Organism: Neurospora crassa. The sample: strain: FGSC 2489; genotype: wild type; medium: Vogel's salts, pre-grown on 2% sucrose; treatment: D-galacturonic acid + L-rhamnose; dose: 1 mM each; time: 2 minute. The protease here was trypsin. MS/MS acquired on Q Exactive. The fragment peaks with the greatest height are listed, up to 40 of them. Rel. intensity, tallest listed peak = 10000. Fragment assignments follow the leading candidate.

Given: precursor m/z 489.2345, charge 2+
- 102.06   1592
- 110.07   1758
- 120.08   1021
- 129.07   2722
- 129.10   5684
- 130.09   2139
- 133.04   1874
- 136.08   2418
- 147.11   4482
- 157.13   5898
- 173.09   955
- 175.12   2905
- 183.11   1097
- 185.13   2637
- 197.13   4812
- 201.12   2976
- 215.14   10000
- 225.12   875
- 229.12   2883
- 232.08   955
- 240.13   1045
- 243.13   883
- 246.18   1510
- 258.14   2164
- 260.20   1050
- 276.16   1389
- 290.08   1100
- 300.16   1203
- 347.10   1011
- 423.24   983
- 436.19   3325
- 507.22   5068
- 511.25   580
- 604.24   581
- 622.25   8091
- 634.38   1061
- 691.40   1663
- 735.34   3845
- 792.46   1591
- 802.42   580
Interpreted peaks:
a1: 102.06
y1-H2O: 129.10
y1-NH3: 130.09
immonium C(cam): 133.04
y1: 147.11
internal ID-CO: 201.12
a2: 215.14
b2-H2O: 225.12
internal ID: 229.12
internal AC(cam): 232.08
b2: 243.13
y2-H2O: 258.14
y2: 276.16
internal C(cam)E: 290.08
internal IDA: 300.16
internal DAC(cam): 347.10
y3: 436.19
y4: 507.22
y5-H2O: 604.24
y5: 622.25
y6: 735.34
Assignment: EIIDAC(cam)EK
Reliability: 99%
Modifications: carbamidomethylation on C6
Precursor mass error: +0.9 ppm
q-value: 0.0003
Species: Neurospora crassa
Order not shown by the fragments: E1-I2